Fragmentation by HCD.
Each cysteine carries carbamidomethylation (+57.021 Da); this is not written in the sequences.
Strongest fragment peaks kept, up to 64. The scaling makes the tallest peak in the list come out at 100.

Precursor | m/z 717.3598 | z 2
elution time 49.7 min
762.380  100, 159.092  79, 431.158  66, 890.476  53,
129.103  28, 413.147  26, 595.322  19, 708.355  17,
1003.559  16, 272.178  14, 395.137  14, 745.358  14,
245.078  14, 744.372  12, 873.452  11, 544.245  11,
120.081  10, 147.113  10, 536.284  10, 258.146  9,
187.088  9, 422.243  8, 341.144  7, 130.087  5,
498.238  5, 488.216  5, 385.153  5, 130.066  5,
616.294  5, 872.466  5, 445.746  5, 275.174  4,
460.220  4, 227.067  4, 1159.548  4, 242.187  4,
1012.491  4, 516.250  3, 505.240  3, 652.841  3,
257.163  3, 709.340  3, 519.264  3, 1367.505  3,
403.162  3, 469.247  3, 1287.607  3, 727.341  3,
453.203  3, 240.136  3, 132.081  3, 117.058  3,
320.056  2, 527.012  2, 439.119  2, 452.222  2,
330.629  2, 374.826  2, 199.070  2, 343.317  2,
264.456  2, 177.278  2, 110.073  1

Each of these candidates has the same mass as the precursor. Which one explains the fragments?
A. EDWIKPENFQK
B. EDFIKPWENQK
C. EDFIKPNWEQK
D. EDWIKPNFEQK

It's A: EDWIKPENFQK. Looking at matched b and y ions, we get 16 for A, 7 for B, 7 for C and 13 for D.

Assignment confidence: almost certain
Marked peaks:
147.113 → y1
275.174 → y2
422.243 → y3
536.284 → y4
762.380 → y6
890.476 → y7
445.746 → y7^2
1003.559 → y8
595.322 → y9^2
652.841 → y10^2
245.078 → b2
431.158 → b3
544.245 → b4
1012.491 → b8
1159.548 → b9
1287.607 → b10
129.103 → y1-H2O
130.087 → y1-NH3
257.163 → y2-H2O
258.146 → y2-NH3
519.264 → y4-NH3
744.372 → y6-H2O
745.358 → y6-NH3
872.466 → y7-H2O
873.452 → y7-NH3
227.067 → b2-H2O
413.147 → b3-H2O
403.162 → a3
516.250 → a4
708.355 → p-H2O^2
242.187 → internal IK
341.144 → internal PEN
469.247 → internal KPEN
488.216 → internal PENF
120.081 → imm. F
159.092 → imm. W